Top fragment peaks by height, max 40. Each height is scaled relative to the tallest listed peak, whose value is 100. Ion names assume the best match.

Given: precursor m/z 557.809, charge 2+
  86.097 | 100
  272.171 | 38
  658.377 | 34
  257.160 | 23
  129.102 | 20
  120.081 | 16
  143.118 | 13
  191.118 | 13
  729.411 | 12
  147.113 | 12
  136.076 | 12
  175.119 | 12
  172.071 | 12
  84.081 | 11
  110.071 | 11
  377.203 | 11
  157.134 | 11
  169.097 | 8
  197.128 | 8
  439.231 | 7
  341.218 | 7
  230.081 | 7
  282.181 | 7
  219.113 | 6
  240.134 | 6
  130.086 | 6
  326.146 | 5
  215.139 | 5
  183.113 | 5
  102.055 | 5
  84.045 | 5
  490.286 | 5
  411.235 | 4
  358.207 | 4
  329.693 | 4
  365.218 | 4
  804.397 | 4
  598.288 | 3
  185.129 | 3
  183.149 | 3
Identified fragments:
| m/z | ion |
|---|---|
| 147.113 | y1 +K |
| 377.203 | y3 +TE |
| 490.286 | y4 +L |
| 658.377 | y6 +PA |
| 329.693 | y6(2+) |
| 729.411 | y7 +A |
| 172.071 | b3 +GGG |
| 129.102 | y1-H2O |
| 130.086 | y1-NH3 |
| 439.231 | b6-H2O |
| 157.134 | internal AL-CO |
| 169.097 | internal AP |
| 185.129 | internal AL |
| 197.128 | internal LT-H2O |
| 215.139 | internal LT |
| 240.134 | internal APA |
| 282.181 | internal PAL |
| 84.045 | imm E-H2O |
| 84.081 | imm K-NH3 |
| 86.097 | imm L/I |
| 102.055 | imm E |
First choice: GGGLTAPALTEK, probability 99%
Formula: C48H83N13O17
Calculated monoisotopic mass: 1113.6030 Da
Bonds covered: 6 of 11

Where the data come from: The protein sample was treated with trypsin for digestion. Acquisition was done on Q Exactive.